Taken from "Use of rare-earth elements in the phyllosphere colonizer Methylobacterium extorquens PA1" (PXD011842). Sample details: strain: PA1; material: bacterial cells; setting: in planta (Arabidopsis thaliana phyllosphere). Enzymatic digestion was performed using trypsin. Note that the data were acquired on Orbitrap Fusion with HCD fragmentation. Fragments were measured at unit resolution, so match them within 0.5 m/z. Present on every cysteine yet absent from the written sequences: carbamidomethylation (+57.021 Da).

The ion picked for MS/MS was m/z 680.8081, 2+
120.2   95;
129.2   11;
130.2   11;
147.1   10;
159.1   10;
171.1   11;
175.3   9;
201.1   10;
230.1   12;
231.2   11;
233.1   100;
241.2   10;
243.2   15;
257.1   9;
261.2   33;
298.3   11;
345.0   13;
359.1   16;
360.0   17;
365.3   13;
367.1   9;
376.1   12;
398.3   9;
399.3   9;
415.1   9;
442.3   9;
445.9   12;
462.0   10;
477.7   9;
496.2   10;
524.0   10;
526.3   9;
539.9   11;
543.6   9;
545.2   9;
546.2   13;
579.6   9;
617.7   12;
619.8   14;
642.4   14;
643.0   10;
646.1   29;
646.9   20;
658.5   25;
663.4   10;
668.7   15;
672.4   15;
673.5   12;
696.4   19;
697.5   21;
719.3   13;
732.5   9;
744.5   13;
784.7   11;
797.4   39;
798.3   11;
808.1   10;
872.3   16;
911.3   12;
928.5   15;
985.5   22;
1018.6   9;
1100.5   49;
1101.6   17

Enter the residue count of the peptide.
Its length is 12 residues.

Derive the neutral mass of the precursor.
Result 1359.602 Da; calc: (m/z − 1.00728) × 2.

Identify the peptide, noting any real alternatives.
FLDGMTTDDAFK
P(correct): 99%

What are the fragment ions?
129.2: y1-H2O
147.1: y1
233.1: a2
243.2: b2-H2O
261.2: b2
365.3: y3
376.1: b3
696.4: y6
797.4: y7
798.3: y7 iso1
928.5: y8
985.5: y9
1100.5: y10
1101.6: y10 iso1

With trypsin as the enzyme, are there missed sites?
No site was missed.

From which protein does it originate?
Leucine--tRNA ligase (leuS, A0A2N9AUK5), residues 409 to 420.

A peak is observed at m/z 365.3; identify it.
m/z 365.3: y3, the last 3 residues (AFK), charge 1+.